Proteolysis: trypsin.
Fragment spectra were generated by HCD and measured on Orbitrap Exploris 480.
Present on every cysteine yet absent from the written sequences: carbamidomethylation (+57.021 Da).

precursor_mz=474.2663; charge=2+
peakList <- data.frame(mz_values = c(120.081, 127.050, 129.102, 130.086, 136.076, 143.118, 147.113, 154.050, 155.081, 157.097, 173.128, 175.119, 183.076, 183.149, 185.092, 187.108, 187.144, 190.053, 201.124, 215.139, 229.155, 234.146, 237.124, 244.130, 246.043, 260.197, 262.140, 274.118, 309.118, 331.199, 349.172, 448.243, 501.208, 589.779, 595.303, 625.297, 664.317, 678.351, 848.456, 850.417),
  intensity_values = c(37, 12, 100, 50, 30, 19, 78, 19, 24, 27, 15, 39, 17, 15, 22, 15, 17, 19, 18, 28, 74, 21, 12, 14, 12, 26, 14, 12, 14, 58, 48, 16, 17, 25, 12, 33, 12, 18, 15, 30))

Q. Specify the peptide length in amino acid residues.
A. 9 residues long.

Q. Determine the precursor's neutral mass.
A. By the relation M = (m/z − 1.00728) × 2, M is 946.518 Da.

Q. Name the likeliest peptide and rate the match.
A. {"VGLM(+15.99)SIPSK": "99%"}

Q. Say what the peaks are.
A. 129.102 (a2); 130.086 (y1-NH3); 147.113 (y1); 157.097 (b2); 234.146 (y2); 331.199 (y3); 678.351 (y6); 848.456 (y8)

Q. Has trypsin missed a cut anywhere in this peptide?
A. No missed sites.

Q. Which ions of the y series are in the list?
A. y1, y2, y3, y6 and y8.

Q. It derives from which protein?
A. Eukaryotic translation initiation factor 3 subunit B (PRT1, A0ABP0CDH6, Sporothrix eucalyptigena), residues 397 to 405 (not unique: other genes encoding it, 1).

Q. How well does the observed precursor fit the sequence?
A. That is an error of +2.4 ppm, since the calculated m/z is 474.2652.